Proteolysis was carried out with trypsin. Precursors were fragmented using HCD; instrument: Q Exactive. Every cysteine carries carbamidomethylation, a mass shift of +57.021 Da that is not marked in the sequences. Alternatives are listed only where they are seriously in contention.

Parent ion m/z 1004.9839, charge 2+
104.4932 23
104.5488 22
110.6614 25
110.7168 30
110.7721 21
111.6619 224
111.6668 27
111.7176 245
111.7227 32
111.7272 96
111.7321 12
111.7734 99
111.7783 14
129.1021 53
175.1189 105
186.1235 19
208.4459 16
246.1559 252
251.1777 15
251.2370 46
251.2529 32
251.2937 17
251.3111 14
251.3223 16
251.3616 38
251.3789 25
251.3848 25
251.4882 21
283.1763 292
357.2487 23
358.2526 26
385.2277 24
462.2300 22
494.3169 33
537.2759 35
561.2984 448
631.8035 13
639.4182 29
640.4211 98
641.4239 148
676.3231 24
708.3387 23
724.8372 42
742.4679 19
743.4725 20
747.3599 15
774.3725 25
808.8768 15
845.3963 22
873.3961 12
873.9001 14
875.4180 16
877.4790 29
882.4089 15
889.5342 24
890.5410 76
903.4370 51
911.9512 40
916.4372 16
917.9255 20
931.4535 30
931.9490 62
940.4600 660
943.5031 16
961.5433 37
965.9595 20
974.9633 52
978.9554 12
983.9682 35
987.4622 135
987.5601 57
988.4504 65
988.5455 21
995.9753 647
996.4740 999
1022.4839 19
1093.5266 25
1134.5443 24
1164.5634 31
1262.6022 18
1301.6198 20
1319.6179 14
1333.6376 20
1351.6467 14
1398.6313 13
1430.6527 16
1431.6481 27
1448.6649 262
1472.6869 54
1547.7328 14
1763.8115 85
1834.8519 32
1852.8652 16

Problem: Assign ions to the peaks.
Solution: 175.12 = y1, 246.16 = y2, 462.23 = y4, 537.28 = b5, 561.30 = y5, 631.80 = b12^2, 676.32 = y6, 708.34 = b7, 724.84 = b14^2, 747.36 = y7, 774.37 = b15^2, 808.88 = b16-18^2, 845.40 = b8, 873.40 = b17-18^2, 873.90 = b17-17^2, 875.42 = y8, 882.41 = b17^2, 903.44 = y17-17^2, 911.95 = y17^2, 916.44 = b9, 917.93 = b18^2, 931.45 = y18-18^2, 931.95 = y18-17^2, 940.46 = y18^2, 995.98 = p-18^2, 996.47 = p-17^2, 1022.48 = y9, 1093.53 = y10, 1134.54 = b11, 1164.56 = y11, 1262.60 = b12, 1301.62 = y12, 1333.64 = b13, 1398.63 = y13-17, 1430.65 = b14-18, 1431.65 = b14-17, 1448.66 = b14, 1472.69 = y14, 1547.73 = b15, 1763.81 = b17, 1834.85 = b18

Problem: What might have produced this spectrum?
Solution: EGPPRGNHAAFQADVSEAR
P(correct): 99%